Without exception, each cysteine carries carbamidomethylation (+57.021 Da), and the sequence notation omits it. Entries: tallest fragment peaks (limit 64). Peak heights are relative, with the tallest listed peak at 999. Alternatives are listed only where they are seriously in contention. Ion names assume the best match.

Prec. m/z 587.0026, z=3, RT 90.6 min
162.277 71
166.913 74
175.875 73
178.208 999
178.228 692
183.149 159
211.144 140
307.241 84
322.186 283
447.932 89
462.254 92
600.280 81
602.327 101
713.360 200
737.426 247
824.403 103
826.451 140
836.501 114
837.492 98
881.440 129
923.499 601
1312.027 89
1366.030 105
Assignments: y2 = 322.186, y4 = 600.280, y5 = 713.360, y6 = 826.451, y7 = 923.499, y7²⁺ = 462.254, b6 = 737.426, b7 = 836.501
ID: GK(+114.04)NPLLVPLLYDFR
Conf.: highly likely
Mods: a diglycine remnant of ubiquitin on K2
Elemental formula: C83H131N21O21
Share of listed intensity explained: 37%
Bond coverage: 6 of 13
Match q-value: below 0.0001
Protein match: Histone-lysine N-methyltransferase SETDB1 (SETDB1, Q15047)
Position in protein: 596-609
Measured neutral mass: 1757.986 Da

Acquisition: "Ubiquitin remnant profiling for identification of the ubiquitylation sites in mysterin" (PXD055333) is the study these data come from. Derived from Homo sapiens. Experimental condition: strain: HEK293T; material: cells; genotype: mysterin RING finger mutant (H4014N) overexpression; extract: K-ε-GG ubiquitin remnant peptide enrichment. Enzyme used for proteolysis: trypsin. Mass spectrometer: Orbitrap Fusion Lumos. Fragmentation method: HCD.